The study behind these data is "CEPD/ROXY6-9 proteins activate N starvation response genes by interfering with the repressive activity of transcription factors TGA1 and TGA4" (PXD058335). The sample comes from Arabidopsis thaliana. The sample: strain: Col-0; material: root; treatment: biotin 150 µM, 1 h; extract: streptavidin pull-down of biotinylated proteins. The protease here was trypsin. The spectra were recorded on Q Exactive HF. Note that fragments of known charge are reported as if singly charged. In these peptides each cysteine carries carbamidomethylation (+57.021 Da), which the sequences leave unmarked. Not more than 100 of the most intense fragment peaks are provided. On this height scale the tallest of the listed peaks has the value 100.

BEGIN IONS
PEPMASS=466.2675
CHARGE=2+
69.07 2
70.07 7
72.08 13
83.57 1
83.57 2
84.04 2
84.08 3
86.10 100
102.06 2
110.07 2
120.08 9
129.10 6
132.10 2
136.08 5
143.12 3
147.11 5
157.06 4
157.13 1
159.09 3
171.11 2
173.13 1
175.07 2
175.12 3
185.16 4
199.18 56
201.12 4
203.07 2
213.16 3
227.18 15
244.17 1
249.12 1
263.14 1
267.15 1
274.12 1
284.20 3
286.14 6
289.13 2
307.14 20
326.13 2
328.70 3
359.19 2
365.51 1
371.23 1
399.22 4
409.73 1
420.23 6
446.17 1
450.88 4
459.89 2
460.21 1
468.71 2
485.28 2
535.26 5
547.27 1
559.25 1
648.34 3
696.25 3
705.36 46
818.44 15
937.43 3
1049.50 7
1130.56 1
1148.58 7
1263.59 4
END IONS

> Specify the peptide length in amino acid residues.
A total of 8 residues.

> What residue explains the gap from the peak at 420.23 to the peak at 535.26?
Gap of 115.03 observed, consistent with residue mass 115.03 for aspartate (D).

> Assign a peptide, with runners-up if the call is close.
ILGLDICK (high)

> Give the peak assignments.
imm L/I at 86.10 | a(2) at 199.18 | y(6) at 705.36 | y(2) at 307.14 | y(7) at 818.44 | b(2) at 227.18 | y(1)-H2O at 129.10 | y(3) at 420.23 | int GLD at 286.14 | y(1) at 147.11 | y(4) at 535.26 | int LGLD at 399.22 | imm K-NH3 at 84.08 | y(5) at 648.34 | b(3) at 284.20 | int LG-CO at 143.12 | int LG at 171.11 | y(2)-H2O at 289.13 | int IC at 274.12 | y(7)^2+ at 409.73

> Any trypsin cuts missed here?
No missed sites.

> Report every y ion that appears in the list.
y1, y2, y3, y4, y5, y6 and y7.

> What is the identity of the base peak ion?
At m/z 86.10 the ion is imm L/I, which denotes the immonium ion of leucine or isoleucine.

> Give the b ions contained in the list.
b2 and b3.